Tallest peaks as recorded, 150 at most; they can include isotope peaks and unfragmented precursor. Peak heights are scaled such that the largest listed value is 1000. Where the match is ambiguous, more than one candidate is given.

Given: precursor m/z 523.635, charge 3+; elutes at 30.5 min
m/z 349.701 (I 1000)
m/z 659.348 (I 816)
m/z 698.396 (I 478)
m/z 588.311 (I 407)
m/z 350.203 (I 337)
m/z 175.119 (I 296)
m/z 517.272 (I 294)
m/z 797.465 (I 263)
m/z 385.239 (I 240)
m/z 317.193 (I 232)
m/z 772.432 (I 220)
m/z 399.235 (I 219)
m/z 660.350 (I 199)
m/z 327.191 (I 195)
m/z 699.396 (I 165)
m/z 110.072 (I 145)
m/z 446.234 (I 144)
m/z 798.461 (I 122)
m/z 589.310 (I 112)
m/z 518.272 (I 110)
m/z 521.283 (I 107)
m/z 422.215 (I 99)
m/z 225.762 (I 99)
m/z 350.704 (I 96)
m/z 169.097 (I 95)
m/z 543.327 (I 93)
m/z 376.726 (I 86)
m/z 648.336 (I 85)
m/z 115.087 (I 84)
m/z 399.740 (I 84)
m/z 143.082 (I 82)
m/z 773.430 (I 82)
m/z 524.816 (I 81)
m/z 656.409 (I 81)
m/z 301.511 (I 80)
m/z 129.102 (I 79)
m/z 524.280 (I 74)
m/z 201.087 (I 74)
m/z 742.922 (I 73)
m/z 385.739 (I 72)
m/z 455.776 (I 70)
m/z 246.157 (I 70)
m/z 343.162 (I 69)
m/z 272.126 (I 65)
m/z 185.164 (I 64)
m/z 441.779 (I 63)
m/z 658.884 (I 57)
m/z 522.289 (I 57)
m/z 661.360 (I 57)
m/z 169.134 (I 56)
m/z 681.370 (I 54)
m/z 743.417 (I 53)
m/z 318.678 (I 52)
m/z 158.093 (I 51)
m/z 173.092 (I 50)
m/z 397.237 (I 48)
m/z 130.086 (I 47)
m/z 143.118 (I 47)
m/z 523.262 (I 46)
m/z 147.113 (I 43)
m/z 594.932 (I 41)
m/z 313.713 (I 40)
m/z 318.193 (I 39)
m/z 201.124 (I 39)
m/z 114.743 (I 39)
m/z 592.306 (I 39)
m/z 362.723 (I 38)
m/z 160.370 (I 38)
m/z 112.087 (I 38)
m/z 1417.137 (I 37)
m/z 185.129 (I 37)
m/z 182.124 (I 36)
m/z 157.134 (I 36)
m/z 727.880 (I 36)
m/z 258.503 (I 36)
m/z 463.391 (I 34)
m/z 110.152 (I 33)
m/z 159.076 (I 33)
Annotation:
175.119,y1
246.157,y2
317.193,y3
446.234,y4
517.272,y5
588.311,y6
659.348,y7
772.432,y8
698.396,b5
349.701,b5(2+)
797.465,b6
399.235,b6(2+)
455.776,b7(2+)
158.093,y1-NH3
681.370,b5-NH3
143.118,a1
115.087,internal-AA-CO
143.082,internal-AA
157.134,internal-IA-CO
173.092,internal-AE-CO
185.129,internal-IA
201.087,internal-AE
272.126,internal-AAE
343.162,internal-QDV
112.087,imm R-NH3
318.193,y3 iso1
350.203,b5(2+) iso1
350.704,b5(2+) iso2
399.740,b6(2+) iso1
518.272,y5 iso1
589.310,y6 iso1
660.350,y7 iso1
699.396,b5 iso1
773.430,y8 iso1
798.461,b6 iso1
Candidate sequences:
1. (cam)-IRKQDVIAAAEAAR | moderate, 65%
2. IRK(cam)QDVIAAAEAAR | very weak, 10%
The fragments leave the site open.
Observed mass: 1567.883 Da

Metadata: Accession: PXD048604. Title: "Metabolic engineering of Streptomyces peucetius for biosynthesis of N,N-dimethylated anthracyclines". In terms of species, the sample is from Streptomyces peucetius subsp. caesius. Proteins were digested with trypsin. Fragmentation: HCD; instrument: Q Exactive HF.